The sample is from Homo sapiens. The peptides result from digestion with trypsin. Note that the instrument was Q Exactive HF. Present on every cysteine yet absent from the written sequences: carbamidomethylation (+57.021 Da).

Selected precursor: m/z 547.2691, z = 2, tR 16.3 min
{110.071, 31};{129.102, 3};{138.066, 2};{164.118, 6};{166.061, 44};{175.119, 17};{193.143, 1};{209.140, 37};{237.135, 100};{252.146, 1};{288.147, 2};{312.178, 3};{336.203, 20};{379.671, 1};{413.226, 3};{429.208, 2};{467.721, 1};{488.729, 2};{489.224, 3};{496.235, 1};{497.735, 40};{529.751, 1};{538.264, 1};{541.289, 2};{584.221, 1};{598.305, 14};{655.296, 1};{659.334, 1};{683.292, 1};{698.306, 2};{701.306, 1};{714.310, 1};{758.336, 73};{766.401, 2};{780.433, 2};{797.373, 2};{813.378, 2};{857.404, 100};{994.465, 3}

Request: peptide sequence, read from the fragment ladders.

At charge 2+, a precursor m/z of 547.2691 gives a neutral mass of 1092.524 Da.

y ladder as read from the C-terminus, with water plus a proton (19.018) as the base:
y1 175.119: +156.101 = R
y2 312.178: +137.059 = H
y3 413.226: +101.048 = T
y4 541.289: +128.063 = Q
y5 598.305: +57.016 = G
y6 758.336: +160.031 = C(+57.02)
y7 857.404: +99.068 = V
y8 994.465: +137.061 = H
Subtract the last y ion from the whole peptide (MH+): 99.07 = V

Here is the b series, read from the N-terminus and starting from a proton (1.007):
b2 237.135: +236.128 = a mass that would fit H + V
b3 336.203: +99.068 = V
b4 496.235: +160.032 = C(+57.02)

Matched peptide: VHVCGQTHR. Calculated mass: 1092.525 Da.

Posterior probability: 99%
Annotated peaks: 110.07 immonium H; 175.12 y1; 209.14 a2; 237.14 b2; 312.18 y2; 336.20 b3; 379.67 y6^2; 413.23 y3; 429.21 y7^2; 488.73 y8-H2O^2; 489.22 y8-NH3^2; 496.24 b4; 497.74 y8^2; 538.26 precursor-H2O^2; 541.29 y4; 598.31 y5; 758.34 y6; 857.40 y7; 994.47 y8